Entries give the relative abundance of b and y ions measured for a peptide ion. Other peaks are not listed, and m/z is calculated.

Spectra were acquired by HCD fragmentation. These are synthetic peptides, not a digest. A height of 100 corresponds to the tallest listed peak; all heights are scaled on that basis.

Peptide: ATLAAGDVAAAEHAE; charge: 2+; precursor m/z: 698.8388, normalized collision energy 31
<pre>
148.060 14% [y1]
173.092 15% [b2]
219.098 2% [y2]
286.176 28% [b3]
356.156 33% [y3]
357.213 39% [b4]
428.250 9% [b5]
485.199 11% [y4]
556.236 24% [y5]
600.299 8% [b7]
612.796 2% [y13++]
625.312 5% [b14++]
627.273 22% [y6]
698.310 100% [y7]
770.404 2% [b9]
797.379 17% [y8]
912.406 15% [y9]
969.427 69% [y10]
1040.464 58% [y11]
1111.501 34% [y12]
1224.585 5% [y13]
</pre>

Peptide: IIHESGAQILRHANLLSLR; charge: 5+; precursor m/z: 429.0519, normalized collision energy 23
<pre>
175.119 4% [y1]
188.121 2% [y3++]
227.175 4% [b2]
244.663 4% [y4++]
247.142 1% [b4++]
288.203 5% [y2]
364.234 6% [b3]
375.235 100% [y3]
418.717 2% [b8++]
452.590 7% [b12+++]
475.259 5% [b9++]
476.269 5% [b13+++]
478.628 2% [y12+++]
488.319 43% [y4]
493.277 2% [b4]
514.283 82% [b14+++]
521.314 5% [y14+++]
540.325 4% [y9++]
550.325 7% [y15+++]
551.978 20% [b15+++]
580.309 2% [b5]
593.339 18% [y16+++]
596.867 9% [y10++]
601.403 11% [y5]
609.851 2% [b11++]
637.330 3% [b6]
639.026 3% [y17+++]
653.409 8% [y11++]
678.381 2% [b12++]
717.439 2% [y12++]
770.921 15% [b14++]
836.426 3% [b8]
</pre>

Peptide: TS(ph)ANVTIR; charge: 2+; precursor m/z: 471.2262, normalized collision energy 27
<pre>
175.119 17% [y1]
269.053 9% [b2]
288.203 15% [y2]
301.685 1% [y5++]
389.251 100% [y3]
454.133 1% [b4]
488.319 53% [y4]
602.362 81% [y5]
673.399 24% [y6]
840.398 4% [y7]
</pre>

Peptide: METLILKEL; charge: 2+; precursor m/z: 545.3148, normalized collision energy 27
<pre>
132.102 35% [y1]
261.090 98% [b2]
261.145 25% [y2]
362.138 35% [b3]
389.239 49% [y3]
475.222 14% [b4]
479.768 12% [b8++]
502.324 59% [y4]
588.306 18% [b5]
615.408 59% [y5]
728.492 25% [y6]
829.539 100% [y7]
</pre>

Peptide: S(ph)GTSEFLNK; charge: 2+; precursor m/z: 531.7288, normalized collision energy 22
<pre>
147.113 25% [y1]
225.027 8% [b2]
261.156 49% [y2]
326.075 32% [b3]
374.240 24% [y3]
413.107 3% [b4]
419.719 5% [y7++]
521.308 45% [y4]
542.149 7% [b5]
650.351 26% [y5]
689.218 5% [b6]
737.383 100% [y6]
802.302 4% [b7]
838.430 8% [y7]
916.345 3% [b8]
</pre>

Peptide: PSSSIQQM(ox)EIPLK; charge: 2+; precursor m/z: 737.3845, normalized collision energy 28
<pre>
147.113 23% [y1]
185.092 16% [b2]
272.124 4% [b3]
357.250 100% [y3]
359.156 6% [b4]
470.334 6% [y4]
472.240 4% [b5]
600.299 7% [b6]
728.357 25% [b7]
746.412 7% [y6]
874.470 24% [y7]
1002.529 35% [y8]
1004.435 14% [b9]
1115.613 8% [y9]
1117.519 39% [b10]
1202.645 12% [y10]
1289.677 19% [y11]
1376.709 15% [y12]
</pre>

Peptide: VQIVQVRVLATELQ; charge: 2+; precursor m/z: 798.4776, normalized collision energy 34
<pre>
147.076 72% [y1]
228.134 100% [b2]
260.160 43% [y2]
341.218 31% [b3]
389.203 2% [y3]
440.287 5% [b4]
461.795 4% [b8++]
490.251 2% [y4]
518.337 2% [b9++]
553.856 1% [b10++]
561.288 1% [y5]
568.345 2% [b5]
667.414 2% [b6]
823.515 7% [b7]
922.583 6% [b8]
929.541 7% [y8]
1028.610 6% [y9]
1035.667 13% [b9]
1106.704 12% [b10]
1156.668 13% [y10]
1207.752 7% [b11]
1255.737 18% [y11]
1336.795 35% [b12]
1368.821 18% [y12]
1449.879 8% [b13]
</pre>

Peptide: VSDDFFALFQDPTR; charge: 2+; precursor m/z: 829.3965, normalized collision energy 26
<pre>
175.119 3% [y1]
187.108 11% [b2]
276.167 1% [y2]
302.135 6% [b3]
373.219 49% [y3]
417.162 23% [b4]
488.246 30% [y4]
547.785 1% [y9++]
564.230 19% [b5]
616.305 41% [y5]
711.298 13% [b6]
736.346 1% [y12++]
763.373 100% [y6]
779.862 2% [y13++]
782.336 14% [b7]
876.457 67% [y7]
895.420 13% [b8]
947.495 83% [y8]
1042.488 4% [b9]
1094.563 56% [y9]
1170.547 2% [b10]
1241.631 11% [y10]
1285.573 2% [b11]
1356.658 5% [y11]
1471.685 6% [y12]
1558.717 3% [y13]
</pre>

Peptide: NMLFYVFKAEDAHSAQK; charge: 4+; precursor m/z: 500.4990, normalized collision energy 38
<pre>
147.113 58% [y1]
246.091 25% [b2]
275.171 15% [y2]
285.653 18% [y5++]
321.172 24% [y6++]
346.208 23% [y3]
359.175 13% [b3]
411.207 11% [y11+++]
433.241 70% [y4]
478.725 22% [y9++]
542.773 46% [y10++]
570.299 42% [y5]
616.307 43% [y11++]
641.337 36% [y6]
665.841 17% [y12++]
747.373 13% [y13++]
756.363 25% [y7]
885.406 39% [y8]
956.443 100% [y9]
1084.538 23% [y10]
1231.607 12% [y11]
</pre>